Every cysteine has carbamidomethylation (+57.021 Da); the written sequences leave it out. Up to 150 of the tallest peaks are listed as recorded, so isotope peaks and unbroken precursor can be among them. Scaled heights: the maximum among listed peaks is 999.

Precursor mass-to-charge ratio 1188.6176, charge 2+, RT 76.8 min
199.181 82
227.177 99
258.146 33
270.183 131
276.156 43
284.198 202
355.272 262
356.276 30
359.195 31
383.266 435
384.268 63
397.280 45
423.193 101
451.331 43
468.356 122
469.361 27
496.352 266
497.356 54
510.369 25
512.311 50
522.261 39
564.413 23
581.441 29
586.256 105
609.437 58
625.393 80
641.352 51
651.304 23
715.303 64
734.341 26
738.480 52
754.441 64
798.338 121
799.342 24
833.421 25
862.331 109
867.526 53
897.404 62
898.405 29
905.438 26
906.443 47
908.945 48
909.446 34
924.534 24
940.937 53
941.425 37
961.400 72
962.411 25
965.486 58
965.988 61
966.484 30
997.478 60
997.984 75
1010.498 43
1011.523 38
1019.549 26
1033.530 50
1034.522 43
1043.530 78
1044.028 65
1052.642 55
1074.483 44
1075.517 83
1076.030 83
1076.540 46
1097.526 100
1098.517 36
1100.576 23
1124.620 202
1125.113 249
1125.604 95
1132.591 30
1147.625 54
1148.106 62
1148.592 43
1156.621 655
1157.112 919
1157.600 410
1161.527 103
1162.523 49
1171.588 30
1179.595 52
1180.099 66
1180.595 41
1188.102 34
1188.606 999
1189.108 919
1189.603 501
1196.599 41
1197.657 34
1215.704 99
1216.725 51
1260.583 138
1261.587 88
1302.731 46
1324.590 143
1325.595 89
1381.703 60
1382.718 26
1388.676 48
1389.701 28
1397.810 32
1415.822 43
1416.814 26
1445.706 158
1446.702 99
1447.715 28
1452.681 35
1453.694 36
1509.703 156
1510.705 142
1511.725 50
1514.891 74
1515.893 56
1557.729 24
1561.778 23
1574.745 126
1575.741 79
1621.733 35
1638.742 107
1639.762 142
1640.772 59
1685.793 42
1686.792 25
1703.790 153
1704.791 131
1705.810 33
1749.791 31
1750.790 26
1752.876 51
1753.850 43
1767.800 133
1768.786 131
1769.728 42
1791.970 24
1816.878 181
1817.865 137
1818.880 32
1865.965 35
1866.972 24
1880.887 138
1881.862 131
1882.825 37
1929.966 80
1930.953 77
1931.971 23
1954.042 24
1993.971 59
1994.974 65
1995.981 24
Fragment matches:
199.181	a2
227.177	b2
258.146	y2-18
270.183	int. LGV
276.156	y2
284.198	b3
355.272	a4
356.276	a4 isotope
359.195	y3-64
383.266	b4
384.268	b4 isotope
423.193	y3
468.356	a5
469.361	a5 isotope
496.352	b5
497.356	b5 isotope
522.261	y4-64
581.441	a6
586.256	y4
609.437	b6
651.304	y5-64
715.303	y5
738.480	b7
798.338	y6-64
799.342	y6-64 isotope
862.331	y6
867.526	b8
897.404	y7-64
898.405	y7-64 isotope
908.945	y15-64^2
909.446	y15-64^2 isotope
924.534	b9
940.937	y15^2
961.400	y7
962.411	y7 isotope
965.486	y16-64^2
965.988	y16-64^2 isotope
966.484	y16-64^2 2nd isotope
997.478	y16^2
997.984	y16^2 isotope
1010.498	y8-64
1043.530	y18-64^2
1044.028	y18-64^2 isotope
1052.642	b10
1074.483	y8
1075.517	y18^2
1097.526	y9-64
1156.621	prec-64^2
1157.112	prec-64^2 isotope
1161.527	y9
1162.523	y9 isotope
1179.595	prec-18^2
1180.099	prec-18^2 isotope
1180.595	prec-18^2 2nd isotope
1188.606	prec^2
1189.108	prec^2 isotope
1189.603	prec^2 2nd isotope
1215.704	b11
1260.583	y10-64
1261.587	y10-64 isotope
1302.731	b12
1324.590	y10
1325.595	y10 isotope
1388.676	y11-64
1397.810	b13-18
1415.822	b13
1416.814	b13 isotope
1445.706	y12-64
1446.702	y12-64 isotope
1447.715	y12-64 2nd isotope
1452.681	y11
1453.694	y11 isotope
1509.703	y12
1510.705	y12 isotope
1514.891	b14
1515.893	b14 isotope
1574.745	y13-64
1575.741	y13-64 isotope
1621.733	y13-17
1638.742	y13
1703.790	y14-64
1704.791	y14-64 isotope
1749.791	y14-18
1750.790	y14-18 isotope
1767.800	y14
1816.878	y15-64
1880.887	y15
1929.966	y16-64
1954.042	b17
1993.971	y16
1994.974	y16 isotope
1995.981	y16 2nd isotope
Likeliest peptide: LLGVIIEEGKYSLVM[Oxidation]EYM[Oxidation]EK (high)
PTMs: oxidation on M15 and oxidation on M18; Error: +8.5 ppm; Protein: Receptor-interacting serine/threonine-protein kinase 1 (RIPK1, Q13546); Position in protein: 78-97

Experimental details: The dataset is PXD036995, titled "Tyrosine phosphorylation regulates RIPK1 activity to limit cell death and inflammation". Sample organism: Homo sapiens. The study asks how tyrosine phosphorylation of RIPK1 regulates TNF-induced cell death and inflammation. For the proteomics part, Flag-tagged human RIPK1 was overexpressed in HEK293T cells and immunoprecipitated to identify associated proteins, including candidate kinases, by LC-MS/MS of excised gel bands. Experimental condition: strain: HEK293T; material: cells; genotype: overexpression of Flag-tagged human RIPK1; treatment: anti-Flag pull-down of Flag-RIPK1; extract: anti-Flag immunoprecipitate, in-gel tryptic digest. The enzyme used for digestion was trypsin. Note that the data were acquired on Orbitrap Fusion with HCD fragmentation.